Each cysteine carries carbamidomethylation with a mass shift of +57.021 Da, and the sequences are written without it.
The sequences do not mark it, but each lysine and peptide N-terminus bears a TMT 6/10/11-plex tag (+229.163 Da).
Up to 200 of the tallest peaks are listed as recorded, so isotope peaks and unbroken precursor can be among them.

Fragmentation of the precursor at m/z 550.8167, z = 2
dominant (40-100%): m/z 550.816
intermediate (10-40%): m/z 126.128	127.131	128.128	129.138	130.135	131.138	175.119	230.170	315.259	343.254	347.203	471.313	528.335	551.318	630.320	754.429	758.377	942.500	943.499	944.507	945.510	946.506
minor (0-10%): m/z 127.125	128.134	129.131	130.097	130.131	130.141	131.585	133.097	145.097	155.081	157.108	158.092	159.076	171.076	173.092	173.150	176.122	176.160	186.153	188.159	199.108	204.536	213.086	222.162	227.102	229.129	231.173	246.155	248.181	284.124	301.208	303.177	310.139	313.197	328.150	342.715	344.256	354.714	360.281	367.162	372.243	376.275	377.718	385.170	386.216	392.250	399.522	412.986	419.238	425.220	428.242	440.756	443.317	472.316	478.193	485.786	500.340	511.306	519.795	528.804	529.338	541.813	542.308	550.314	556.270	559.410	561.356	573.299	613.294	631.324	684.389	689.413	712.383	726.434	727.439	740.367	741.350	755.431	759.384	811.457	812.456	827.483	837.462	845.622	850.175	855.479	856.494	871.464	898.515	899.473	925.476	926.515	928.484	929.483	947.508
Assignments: 175.12 = y1+, 246.16 = y2+, 347.20 = y3+, 573.30 = y5+, 630.32 = y6+, 758.38 = y7+, 343.25 = b1+, 471.31 = b2+, 528.34 = b3+, 754.43 = b5+, 855.48 = b6+, 926.52 = b7+, 157.11 = y1-H2O+, 158.09 = y1-NH3+, 229.13 = y2-NH3+, 556.27 = y5-NH3+, 613.29 = y6-NH3+, 740.37 = y7-H2O+, 741.35 = y7-NH3+, 511.31 = b3-NH3+, 837.46 = b6-H2O+, 315.26 = a1+, 443.32 = a2+, 500.34 = a3+, 726.43 = a5+, 827.48 = a6+, 898.52 = a7+, 541.81 = precursor-H2O++, 550.82 = precursor++, 145.10 = internal TA-CO, 155.08 = internal GP, 173.09 = internal TA, 199.11 = internal PE-CO, 227.10 = internal PE, 284.12 = internal GPE, 310.14 = internal PET-H2O, 328.15 = internal PET, 385.17 = internal GPET, 230.17 = tag ion, 126.13 = reporter ion, 127.13 = reporter ion, 127.13 = reporter ion, 128.13 = reporter ion, 128.13 = reporter ion, 129.13 = reporter ion, 129.14 = reporter ion, 130.13 = reporter ion, 130.14 = reporter ion, 130.14 = reporter ion, 131.14 = reporter ion, 176.12 = y1+ 13C, 231.17 = tag ion 13C, 344.26 = b1+ 13C, 472.32 = b2+ 13C, 529.34 = b3+ 13C, 551.32 = precursor++ 13C, 631.32 = y6+ 13C, 727.44 = a5+ 13C, 755.43 = b5+ 13C, 759.38 = y7+ 13C
Possible identities:
  LQGPETAR [0.99]
PTMs: only the fixed ones; Elemental formula: C44[13C]4H82N13[15N]O15; Calculated monoisotopic mass: 1099.6189 Da; Mass error: -0.0 ppm; Bonds covered: 6 of 7; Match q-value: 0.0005; Residues the ladder does not order: P4-E5

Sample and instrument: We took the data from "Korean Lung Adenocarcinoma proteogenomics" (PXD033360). Source organism: Homo sapiens. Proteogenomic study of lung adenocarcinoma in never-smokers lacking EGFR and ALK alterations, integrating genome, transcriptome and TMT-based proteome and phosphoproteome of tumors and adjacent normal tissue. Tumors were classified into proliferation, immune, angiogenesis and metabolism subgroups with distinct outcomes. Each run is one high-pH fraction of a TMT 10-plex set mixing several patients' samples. Conditions of this sample: material: lung tissue; clinical group: never-smoker lung adenocarcinoma without EGFR or ALK alteration; extract: tryptic peptides, high-pH reversed-phase fraction, global proteome; fraction: 12. The protein sample was treated with trypsin for digestion. Instrument: Q Exactive; fragmentation: HCD.